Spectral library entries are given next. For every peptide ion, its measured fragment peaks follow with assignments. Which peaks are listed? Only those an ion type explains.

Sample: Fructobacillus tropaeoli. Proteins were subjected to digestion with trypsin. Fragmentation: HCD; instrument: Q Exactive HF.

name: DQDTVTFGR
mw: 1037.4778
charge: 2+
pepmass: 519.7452
• mz=72.081 rel=42 ann=immonium V
• mz=74.061 rel=36 ann=immonium T
• mz=84.045 rel=29 ann=immonium Q-NH3
• mz=88.040 rel=70 ann=a1
• mz=101.071 rel=7 ann=immonium Q
• mz=175.119 rel=33 ann=y1
• mz=189.086 rel=8 ann=internal-DT-CO
• mz=199.071 rel=10 ann=internal-DT-H2O
• mz=215.113 rel=8 ann=y2-NH3
• mz=216.097 rel=12 ann=a2
• mz=217.081 rel=12 ann=internal-DT
• mz=226.082 rel=21 ann=b2-H2O
• mz=227.066 rel=44 ann=b2-NH3
• mz=232.140 rel=27 ann=y2
• mz=244.092 rel=74 ann=b2
• mz=342.092 rel=15 ann=b3-NH3
• mz=359.117 rel=17 ann=b3
• mz=362.181 rel=10 ann=y3-NH3
• mz=379.207 rel=34 ann=y3
• mz=442.156 rel=15 ann=b4-H2O
• mz=460.165 rel=8 ann=b4
• mz=480.255 rel=100 ann=y4
• mz=579.324 rel=49 ann=y5
• mz=680.372 rel=40 ann=y6
• mz=795.399 rel=31 ann=y7
Estimated confidence: 99%

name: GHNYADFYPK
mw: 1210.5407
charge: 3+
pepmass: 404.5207
• mz=70.066 rel=38 ann=immonium P
• mz=74.061 rel=78 ann=y1(2+)
• mz=84.081 rel=45 ann=immonium K-NH3
• mz=88.040 rel=17 ann=immonium D
• mz=110.071 rel=9 ann=immonium H
• mz=120.081 rel=43 ann=immonium F
• mz=129.102 rel=50 ann=y1-H2O
• mz=130.086 rel=100 ann=y1-NH3
• mz=136.076 rel=83 ann=immonium Y
• mz=147.113 rel=73 ann=y1
• mz=195.089 rel=24 ann=b2
• mz=226.154 rel=16 ann=y2-H2O
• mz=244.165 rel=77 ann=y2
• mz=291.118 rel=10 ann=b3-H2O
• mz=309.130 rel=35 ann=b3
• mz=407.224 rel=13 ann=y3
• mz=444.196 rel=10 ann=a4
• mz=472.190 rel=16 ann=b4
• mz=669.319 rel=9 ann=y5
Estimated confidence: 99%

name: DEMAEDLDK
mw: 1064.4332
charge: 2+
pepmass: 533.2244
• mz=84.045 rel=17 ann=immonium E-H2O
• mz=84.081 rel=21 ann=immonium K-NH3
• mz=86.097 rel=23 ann=immonium L/I
• mz=88.040 rel=19 ann=a1
• mz=102.055 rel=18 ann=immonium E
• mz=104.053 rel=43 ann=immonium M
• mz=129.102 rel=28 ann=y1-H2O
• mz=130.086 rel=10 ann=y1-NH3
• mz=147.113 rel=26 ann=y1
• mz=175.090 rel=7 ann=internal-MA-CO
• mz=201.087 rel=5 ann=internal-AE
• mz=201.123 rel=4 ann=internal-DL-CO
• mz=203.085 rel=8 ann=internal-MA
• mz=217.082 rel=100 ann=a2
• mz=229.119 rel=4 ann=internal-DL
• mz=244.126 rel=8 ann=y2-H2O
• mz=245.077 rel=84 ann=b2
• mz=262.140 rel=22 ann=y2
• mz=316.114 rel=13 ann=internal-AED
• mz=375.223 rel=15 ann=y3
• mz=376.118 rel=5 ann=b3
• mz=447.154 rel=8 ann=b4
• mz=490.251 rel=17 ann=y4
• mz=601.282 rel=4 ann=y5-H2O
• mz=619.294 rel=13 ann=y5
• mz=690.331 rel=24 ann=y6
• mz=821.371 rel=6 ann=y7
Estimated confidence: 99%

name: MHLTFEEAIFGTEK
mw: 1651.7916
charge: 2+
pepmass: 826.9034
• mz=74.061 rel=4 ann=immonium T
• mz=84.045 rel=4 ann=immonium E-H2O
• mz=84.081 rel=9 ann=immonium K-NH3
• mz=86.097 rel=55 ann=immonium L/I
• mz=102.055 rel=5 ann=immonium E
• mz=104.053 rel=8 ann=immonium M
• mz=110.072 rel=22 ann=immonium H
• mz=120.081 rel=14 ann=immonium F
• mz=129.102 rel=14 ann=y1-H2O
• mz=130.086 rel=8 ann=y1-NH3
• mz=147.113 rel=12 ann=y1
• mz=187.144 rel=2 ann=internal-LT-CO
• mz=215.140 rel=3 ann=internal-LT
• mz=221.128 rel=3 ann=internal-TF-CO
• mz=223.155 rel=6 ann=internal-HL-CO
• mz=241.112 rel=14 ann=a2
• mz=249.122 rel=3 ann=internal-TF
• mz=251.150 rel=11 ann=internal-HL
• mz=258.144 rel=4 ann=y2-H2O
• mz=269.106 rel=100 ann=b2
• mz=276.155 rel=2 ann=y2
• mz=364.178 rel=4 ann=b3-H2O
• mz=377.201 rel=4 ann=y3
• mz=382.190 rel=41 ann=b3
• mz=416.211 rel=3 ann=y4-H2O
• mz=434.224 rel=9 ann=y4
• mz=465.227 rel=4 ann=b4-H2O
• mz=483.235 rel=4 ann=b4
• mz=563.279 rel=3 ann=y5-H2O
• mz=581.294 rel=10 ann=y5
• mz=694.372 rel=2 ann=y6
Estimated confidence: 99%

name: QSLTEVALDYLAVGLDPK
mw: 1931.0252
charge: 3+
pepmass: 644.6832
• mz=70.066 rel=8 ann=immonium P
• mz=72.081 rel=56 ann=immonium V
• mz=84.081 rel=5 ann=immonium K-NH3
• mz=86.097 rel=100 ann=immonium L/I
• mz=101.108 rel=4 ann=immonium K
• mz=129.102 rel=8 ann=y1-H2O
• mz=136.076 rel=70 ann=immonium Y
• mz=143.117 rel=5 ann=internal-VA-CO
• mz=147.112 rel=8 ann=y1
• mz=157.133 rel=4 ann=internal-AL-CO
• mz=171.112 rel=7 ann=internal-VA
• mz=185.128 rel=5 ann=internal-AL
• mz=216.098 rel=3 ann=b2
• mz=226.156 rel=5 ann=y2-H2O
• mz=229.118 rel=4 ann=internal-EV
• mz=244.165 rel=66 ann=y2
• mz=286.138 rel=5 ann=internal-GLD
• mz=300.154 rel=9 ann=internal-EVA
• mz=312.152 rel=3 ann=b3-NH3
• mz=359.189 rel=4 ann=y3
• mz=385.207 rel=4 ann=internal-VGLD
• mz=413.203 rel=5 ann=b4-NH3
• mz=529.296 rel=12 ann=y5
• mz=541.253 rel=3 ann=b5-H2O
• mz=559.277 rel=5 ann=b5
• mz=628.359 rel=11 ann=y6
• mz=640.323 rel=4 ann=b6-H2O
• mz=699.400 rel=10 ann=y7
• mz=729.381 rel=3 ann=b7
Estimated confidence: 99%

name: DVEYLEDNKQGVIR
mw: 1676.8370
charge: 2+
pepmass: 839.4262
• mz=72.081 rel=15 ann=immonium V
• mz=84.082 rel=11 ann=immonium K-NH3
• mz=86.097 rel=24 ann=immonium L/I
• mz=102.055 rel=12 ann=immonium E
• mz=136.076 rel=16 ann=immonium Y
• mz=175.119 rel=37 ann=y1
• mz=187.108 rel=87 ann=a2
• mz=215.103 rel=74 ann=b2
• mz=229.117 rel=9 ann=internal-VE
• mz=265.118 rel=14 ann=internal-EY-CO
• mz=288.205 rel=10 ann=y2
• mz=293.114 rel=14 ann=internal-EY
• mz=344.145 rel=100 ann=b3
• mz=444.292 rel=26 ann=y4
• mz=507.208 rel=25 ann=b4
• mz=572.348 rel=15 ann=y5
Estimated confidence: 99%